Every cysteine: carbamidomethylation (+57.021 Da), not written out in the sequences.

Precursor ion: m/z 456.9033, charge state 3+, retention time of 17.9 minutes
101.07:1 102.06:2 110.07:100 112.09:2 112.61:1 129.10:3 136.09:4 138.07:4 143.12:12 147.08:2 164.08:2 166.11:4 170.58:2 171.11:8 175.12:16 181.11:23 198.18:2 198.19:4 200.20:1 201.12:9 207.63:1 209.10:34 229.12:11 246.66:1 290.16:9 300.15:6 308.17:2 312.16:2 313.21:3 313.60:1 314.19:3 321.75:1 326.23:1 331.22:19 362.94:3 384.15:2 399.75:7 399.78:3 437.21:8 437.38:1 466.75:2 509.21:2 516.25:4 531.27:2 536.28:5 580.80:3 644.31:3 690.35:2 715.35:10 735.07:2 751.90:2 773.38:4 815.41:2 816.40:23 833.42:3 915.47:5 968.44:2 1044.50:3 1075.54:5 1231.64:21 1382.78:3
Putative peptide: HAVEVTAQSDRR (confidence 99%)
Elemental formula: C55H93N21O20
Calculated monoisotopic mass: 1367.6906 Da
Precursor error: -1.8 ppm
Explained intensity: 84%
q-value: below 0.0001
Order taken from the database: T6-D10
Peak assignments:
101.07  imm. Q
102.06  imm. E
110.07  imm. H
112.09  imm. R-NH3
143.12  int AV-CO
166.11  y2^2
171.11  int AV
175.12  y1
181.11  a2
201.12  int VT
209.10  b2
229.12  int VE
290.16  b3-H2O
300.15  int AVE
308.17  b3
313.21  y2-H2O
314.19  y2-NH3
331.22  y2
437.21  b4
466.75  y8^2
516.25  y4-NH3
531.27  y9^2
536.28  b5
580.80  y10^2
644.31  y5-NH3
690.35  b7-H2O
715.35  y6-NH3
815.41  y7-H2O
816.40  y7-NH3
833.42  y7
915.47  y8-NH3
1044.50  y9-NH3
1231.64  y11

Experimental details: In terms of species, the sample is from Schistosoma mansoni. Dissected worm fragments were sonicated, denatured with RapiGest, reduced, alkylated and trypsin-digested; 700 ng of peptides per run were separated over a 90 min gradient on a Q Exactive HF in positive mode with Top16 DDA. Sample details: material: esophageal fragment of adult worm; time: adult, 45 days after mouse infection. Protease for the digest: trypsin. The measurements were made on Q Exactive HF.